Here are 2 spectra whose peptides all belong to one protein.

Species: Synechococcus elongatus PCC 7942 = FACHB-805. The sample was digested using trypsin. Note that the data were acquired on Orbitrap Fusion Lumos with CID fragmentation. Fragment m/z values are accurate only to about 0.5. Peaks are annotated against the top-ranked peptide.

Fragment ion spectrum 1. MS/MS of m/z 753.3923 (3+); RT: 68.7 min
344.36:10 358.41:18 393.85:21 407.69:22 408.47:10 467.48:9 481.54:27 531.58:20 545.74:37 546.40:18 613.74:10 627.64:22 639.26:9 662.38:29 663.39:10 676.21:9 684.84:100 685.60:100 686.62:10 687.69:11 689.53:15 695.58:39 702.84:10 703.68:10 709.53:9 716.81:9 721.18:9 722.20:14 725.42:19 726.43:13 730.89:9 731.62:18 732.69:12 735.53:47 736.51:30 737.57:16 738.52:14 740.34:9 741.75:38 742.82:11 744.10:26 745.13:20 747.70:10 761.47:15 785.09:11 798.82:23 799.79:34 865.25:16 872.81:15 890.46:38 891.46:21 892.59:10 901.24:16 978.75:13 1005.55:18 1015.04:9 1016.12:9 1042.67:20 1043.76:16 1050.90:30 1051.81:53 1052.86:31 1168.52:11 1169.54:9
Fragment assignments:
358.41 → b2^2
481.54 → b4^2
545.74 → b5^2
627.64 → b6^2
662.38 → y5
663.39 → y5 13C
684.84 → b7^2
747.70 → parent-18^3
761.47 → y6
890.46 → y7
891.46 → y7 13C
978.75 → b12^2
1005.55 → y8
1042.67 → b13^2
1168.52 → y9
1169.54 → y9 13C
Putative peptide: (+229.16)-K(+229.16)QVFEYDEVMNNQR, probability 0.99

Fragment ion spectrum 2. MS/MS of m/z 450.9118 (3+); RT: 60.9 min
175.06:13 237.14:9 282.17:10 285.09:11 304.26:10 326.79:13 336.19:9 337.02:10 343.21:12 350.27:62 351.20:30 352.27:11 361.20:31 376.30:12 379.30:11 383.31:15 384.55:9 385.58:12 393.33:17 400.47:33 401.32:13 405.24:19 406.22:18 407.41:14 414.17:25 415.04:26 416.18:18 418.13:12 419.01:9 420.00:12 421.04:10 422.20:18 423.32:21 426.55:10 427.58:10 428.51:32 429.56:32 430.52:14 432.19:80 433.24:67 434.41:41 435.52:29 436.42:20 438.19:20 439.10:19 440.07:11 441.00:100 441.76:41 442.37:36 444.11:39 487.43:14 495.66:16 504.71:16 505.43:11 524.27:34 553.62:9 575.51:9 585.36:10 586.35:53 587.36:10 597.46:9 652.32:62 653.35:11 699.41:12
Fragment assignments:
175.06 → y1
304.26 → y2
326.79 → y5^2
350.27 → b4^2
361.20 → y3
383.31 → y6^2
524.27 → y4 or b7^2
586.35 → b3
587.36 → b3 13C
652.32 → y5
653.35 → y5 13C
699.41 → b4
Putative peptide: (+229.16)-EQVIQYGER, probability 0.99

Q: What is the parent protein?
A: Protein translocase subunit SecA (secA, Q55357).

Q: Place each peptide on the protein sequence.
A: KQVFEYDEVMNNQR (748-761), EQVIQYGER (779-787).

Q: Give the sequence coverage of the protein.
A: 2% (23 of 948 residues).